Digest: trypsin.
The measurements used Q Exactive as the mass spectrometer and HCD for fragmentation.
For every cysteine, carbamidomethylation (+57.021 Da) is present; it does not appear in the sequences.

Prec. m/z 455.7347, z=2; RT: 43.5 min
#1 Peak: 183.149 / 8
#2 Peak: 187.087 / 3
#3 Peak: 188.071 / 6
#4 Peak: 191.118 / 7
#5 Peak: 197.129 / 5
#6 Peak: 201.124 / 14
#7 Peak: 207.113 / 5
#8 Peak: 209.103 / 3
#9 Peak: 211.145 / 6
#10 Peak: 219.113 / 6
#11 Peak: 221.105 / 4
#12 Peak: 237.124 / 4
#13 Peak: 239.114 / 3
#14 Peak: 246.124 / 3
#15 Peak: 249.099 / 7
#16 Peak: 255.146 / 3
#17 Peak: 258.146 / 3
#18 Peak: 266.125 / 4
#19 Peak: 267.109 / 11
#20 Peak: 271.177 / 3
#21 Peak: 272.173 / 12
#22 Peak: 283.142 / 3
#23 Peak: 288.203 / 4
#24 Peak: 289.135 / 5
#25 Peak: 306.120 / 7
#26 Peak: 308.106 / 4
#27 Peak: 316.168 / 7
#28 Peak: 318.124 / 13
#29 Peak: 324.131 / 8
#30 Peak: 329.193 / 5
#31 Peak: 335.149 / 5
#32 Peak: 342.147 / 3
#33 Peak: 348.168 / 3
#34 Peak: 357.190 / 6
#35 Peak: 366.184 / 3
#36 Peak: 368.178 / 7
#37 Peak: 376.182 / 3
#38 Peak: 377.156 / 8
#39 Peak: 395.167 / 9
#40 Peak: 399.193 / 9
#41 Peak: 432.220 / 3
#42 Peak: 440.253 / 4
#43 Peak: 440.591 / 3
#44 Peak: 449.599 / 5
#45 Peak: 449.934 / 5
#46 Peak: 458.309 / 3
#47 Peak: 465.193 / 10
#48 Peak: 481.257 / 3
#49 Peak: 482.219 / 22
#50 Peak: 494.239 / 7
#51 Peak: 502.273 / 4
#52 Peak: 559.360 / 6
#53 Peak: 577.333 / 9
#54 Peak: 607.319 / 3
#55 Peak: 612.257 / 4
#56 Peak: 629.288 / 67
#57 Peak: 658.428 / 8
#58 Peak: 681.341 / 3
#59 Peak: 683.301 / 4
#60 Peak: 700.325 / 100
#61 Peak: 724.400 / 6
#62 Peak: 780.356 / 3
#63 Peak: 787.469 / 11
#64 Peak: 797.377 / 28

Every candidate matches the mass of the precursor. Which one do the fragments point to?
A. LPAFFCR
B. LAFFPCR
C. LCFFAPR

A, sequence LPAFFCR. Matches among the b and y ions: 7 for A, 3 for B and 3 for C.

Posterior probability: 0.99
Annotation: y5 = 700.325 | y4 = 629.288 | y6 = 797.377 | y3 = 482.219 | y2-NH3 = 318.124 | y3-NH3 = 465.193 | y6++ = 399.193 | a2 = 183.149 | int PAF = 316.168 | int AF-CO = 191.118 | int AF = 219.113 | b2 = 211.145 | y2 = 335.149 | y4-NH3 = 612.257 | int FC = 308.106 | y5-NH3 = 683.301 | int AFF = 366.184 | y6-NH3 = 780.356